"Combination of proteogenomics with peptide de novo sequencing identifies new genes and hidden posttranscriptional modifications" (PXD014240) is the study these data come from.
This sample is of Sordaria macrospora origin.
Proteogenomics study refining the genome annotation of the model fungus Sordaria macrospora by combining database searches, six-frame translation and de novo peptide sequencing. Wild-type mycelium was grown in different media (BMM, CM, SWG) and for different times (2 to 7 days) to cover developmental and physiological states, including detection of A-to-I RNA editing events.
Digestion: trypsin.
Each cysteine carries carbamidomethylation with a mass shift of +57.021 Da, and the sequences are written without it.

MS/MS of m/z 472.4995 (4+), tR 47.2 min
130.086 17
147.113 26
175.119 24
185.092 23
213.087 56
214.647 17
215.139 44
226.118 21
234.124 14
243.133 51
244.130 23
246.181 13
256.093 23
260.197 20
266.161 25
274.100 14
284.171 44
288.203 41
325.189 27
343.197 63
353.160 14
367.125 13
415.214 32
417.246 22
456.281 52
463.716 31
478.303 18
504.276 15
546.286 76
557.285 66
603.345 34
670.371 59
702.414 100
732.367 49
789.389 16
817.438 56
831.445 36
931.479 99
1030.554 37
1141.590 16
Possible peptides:
#1 DKVIQGSEVNFLCIHK	99%
Molecular formula: C83H135N23O25S
Calculated monoisotopic mass: 1885.9720 Da
Precursor mass error: -1.7 ppm
Bonds covered: 10 of 15
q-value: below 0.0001
Protein: Glycylpeptide N-tetradecanoyltransferase (SMACR_07452, A0A8S8ZCQ8)
Protein's organism: Sordaria macrospora
Observed mass: 1885.969 Da
What each peak is: 130.086: y1-NH3+, 147.113: y1+, 226.118: b2-H2O+, 244.130: b2+, 266.161: y2-H2O+, 284.171: y2+, 325.189: b3-H2O+, 343.197: b3+, 456.281: b4+, 557.285: y4+, 670.371: y5+, 817.438: y6+, 931.479: y7+, 1030.554: y8+, 1141.590: y9-H2O+